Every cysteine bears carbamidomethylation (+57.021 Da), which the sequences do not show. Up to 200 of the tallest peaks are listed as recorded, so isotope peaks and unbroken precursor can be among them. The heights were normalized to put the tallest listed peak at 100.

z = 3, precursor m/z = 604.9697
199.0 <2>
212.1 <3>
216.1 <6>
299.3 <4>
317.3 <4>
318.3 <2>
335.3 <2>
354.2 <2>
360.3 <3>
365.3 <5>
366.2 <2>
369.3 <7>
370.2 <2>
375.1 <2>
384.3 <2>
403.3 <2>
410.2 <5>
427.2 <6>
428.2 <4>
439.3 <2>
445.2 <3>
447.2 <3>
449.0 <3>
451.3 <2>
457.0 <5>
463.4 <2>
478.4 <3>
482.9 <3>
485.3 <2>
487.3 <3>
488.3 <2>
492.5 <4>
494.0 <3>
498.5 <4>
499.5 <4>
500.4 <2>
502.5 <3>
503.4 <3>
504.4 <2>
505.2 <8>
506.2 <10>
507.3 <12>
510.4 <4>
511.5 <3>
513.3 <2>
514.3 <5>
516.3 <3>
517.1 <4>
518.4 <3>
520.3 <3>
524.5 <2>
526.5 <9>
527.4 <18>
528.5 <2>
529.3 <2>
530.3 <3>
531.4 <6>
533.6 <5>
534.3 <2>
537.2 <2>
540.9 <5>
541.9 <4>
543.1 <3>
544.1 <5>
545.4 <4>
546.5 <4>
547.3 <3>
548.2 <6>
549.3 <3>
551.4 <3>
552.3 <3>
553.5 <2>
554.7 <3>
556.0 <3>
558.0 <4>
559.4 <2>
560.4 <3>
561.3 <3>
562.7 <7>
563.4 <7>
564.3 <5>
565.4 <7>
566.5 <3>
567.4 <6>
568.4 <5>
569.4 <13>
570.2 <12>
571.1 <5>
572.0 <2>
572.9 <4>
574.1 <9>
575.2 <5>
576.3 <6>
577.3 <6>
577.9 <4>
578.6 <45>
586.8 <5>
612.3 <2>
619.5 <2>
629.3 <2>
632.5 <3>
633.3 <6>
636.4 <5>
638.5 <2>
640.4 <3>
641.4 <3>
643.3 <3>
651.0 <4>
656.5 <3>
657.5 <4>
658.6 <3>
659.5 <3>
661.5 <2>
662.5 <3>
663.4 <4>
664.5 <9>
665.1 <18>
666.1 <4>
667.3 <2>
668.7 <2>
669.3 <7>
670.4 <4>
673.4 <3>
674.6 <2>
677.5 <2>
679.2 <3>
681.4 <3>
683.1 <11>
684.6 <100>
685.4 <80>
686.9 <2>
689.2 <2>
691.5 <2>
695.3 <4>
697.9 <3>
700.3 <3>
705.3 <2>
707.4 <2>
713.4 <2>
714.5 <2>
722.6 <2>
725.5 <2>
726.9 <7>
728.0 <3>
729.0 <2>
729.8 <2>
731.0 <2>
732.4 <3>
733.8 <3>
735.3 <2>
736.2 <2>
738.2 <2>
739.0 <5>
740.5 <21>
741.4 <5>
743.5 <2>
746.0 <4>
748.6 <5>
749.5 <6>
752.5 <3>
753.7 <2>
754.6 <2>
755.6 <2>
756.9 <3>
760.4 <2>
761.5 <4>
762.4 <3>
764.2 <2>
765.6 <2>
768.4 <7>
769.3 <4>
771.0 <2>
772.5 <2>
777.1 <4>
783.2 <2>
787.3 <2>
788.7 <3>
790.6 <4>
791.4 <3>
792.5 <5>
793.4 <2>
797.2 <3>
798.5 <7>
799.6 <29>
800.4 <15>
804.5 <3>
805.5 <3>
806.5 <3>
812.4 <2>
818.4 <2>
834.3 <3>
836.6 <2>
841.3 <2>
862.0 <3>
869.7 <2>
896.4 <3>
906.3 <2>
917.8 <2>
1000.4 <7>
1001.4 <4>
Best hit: TNTQPFDLQVYHPSR[Label:13C(6)15N(4)] (very strong, 99%)
Formula: C74[13C]6H119N19[15N]4O25 | Backbone bonds with an ion: 6 of 14 | Protein's organism: Homo sapiens | Stretches of unproven order: T1-N2, T3-Q4, P5-D7, Q9-V10, H12-R15
Assigned peaks: 684.6 y11++ | 799.6 y13++ | 527.4 y13-H2O+++ | 506.2 y4 | 505.2 y8++ | 669.3 y5 | 216.1 b2 | 670.4 y5 13C | 445.2 b4 | 896.4 y7

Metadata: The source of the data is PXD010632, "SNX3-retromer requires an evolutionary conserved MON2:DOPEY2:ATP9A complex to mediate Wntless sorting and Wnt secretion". The sample was sourced from Homo sapiens. Experimental condition: strain: RPE-1; material: cell lysate; extract: GFP nanotrap immunoprecipitation; silac channels: GFP (light), GFP-SNX3 (medium), GFP-SNX12 (heavy). Proteins were digested with trypsin. Mass spectrometer LTQ Orbitrap Velos, fragmentation CID. Low-resolution MS/MS; allow 0.5 m/z on fragment masses.